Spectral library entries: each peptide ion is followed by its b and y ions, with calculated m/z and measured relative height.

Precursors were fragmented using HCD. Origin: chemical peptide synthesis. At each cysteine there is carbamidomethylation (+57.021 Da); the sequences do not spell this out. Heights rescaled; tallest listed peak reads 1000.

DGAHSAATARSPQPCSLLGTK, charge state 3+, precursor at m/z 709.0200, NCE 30
(147.113 616) (y1+)
(173.056 128) (b2+)
(244.093 101) (b3+)
(248.160 285) (y2+)
(305.182 528) (y3+)
(381.152 675) (b4+)
(418.266 221) (y4+)
(468.184 216) (b5+)
(539.221 170) (b6+)
(625.797 281) (b13++)
(758.401 123) (y14++)
(793.920 284) (y15++)
(797.855 203) (b16++)
(829.438 618) (y16++)
(872.954 1000) (y17++)
(875.466 301) (y8+)
(941.484 245) (y18++)

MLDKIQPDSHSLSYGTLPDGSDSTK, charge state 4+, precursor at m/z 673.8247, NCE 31
(147.113 52) (y1+)
(245.132 56) (b2+)
(248.160 20) (y2+)
(335.193 79) (y3+)
(360.159 41) (b3+)
(403.680 976) (y8++)
(450.219 27) (y4+)
(460.222 42) (y9++)
(484.910 13) (b13+++)
(488.254 61) (b4+)
(537.251 19) (y5+)
(558.271 11) (b15+++)
(591.954 26) (b16+++)
(594.273 249) (y6+)
(601.338 100) (b5+)
(626.803 54) (b11++)
(683.345 56) (b12++)
(709.300 273) (y7+)
(726.861 101) (b13++)
(729.396 142) (b6+)
(806.353 1000) (y8+)
(836.904 154) (b15++)
(887.427 145) (b16++)
(919.437 24) (y9+)
(941.476 20) (b8+)
(943.969 20) (b17++)
(1165.567 13) (b10+)
(1252.599 13) (b11+)
(1365.683 12) (b12+)

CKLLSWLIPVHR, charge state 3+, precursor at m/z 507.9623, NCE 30
(175.119 60) (y1+)
(254.653 114) (y4++)
(311.195 10) (y5++)
(312.178 31) (y2+)
(394.710 15) (b6++)
(411.246 29) (y3+)
(451.252 13) (b7++)
(508.299 1000) (y4+)
(515.301 13) (b4+)
(602.333 13) (b5+)
(621.383 70) (y5+)
(734.467 27) (y6+)
(788.412 149) (b6+)
(901.496 145) (b7+)

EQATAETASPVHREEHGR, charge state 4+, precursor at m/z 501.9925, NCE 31
(175.119 71) (y1+)
(258.108 67) (b2+)
(329.146 38) (b3+)
(369.199 30) (y3+)
(372.860 188) (y9+++)
(392.196 45) (y6++)
(401.871 161) (y10+++)
(425.550 41) (y11+++)
(459.232 138) (y12+++)
(460.726 126) (y7++)
(501.230 33) (b5+)
(502.247 411) (y13+++)
(510.260 77) (y8++)
(525.926 124) (y14+++)
(558.786 1000) (y9++)
(559.608 86) (y15+++)
(583.287 84) (y16+++)
(602.302 847) (y10++)
(630.273 63) (b6+)
(637.821 546) (y11++)
(688.345 686) (y12++)
(731.321 35) (b7+)
(752.866 354) (y13++)
(788.385 249) (y14++)

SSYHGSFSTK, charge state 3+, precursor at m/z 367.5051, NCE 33
(147.113 980) (y1+)
(175.071 123) (b2+)
(248.160 542) (y2+)
(335.193 391) (y3+)
(382.190 970) (y7++)
(463.722 94) (y8++)
(482.261 143) (y4+)
(532.215 86) (b5+)
(569.293 146) (y5+)
(626.314 1000) (y6+)
(763.373 310) (y7+)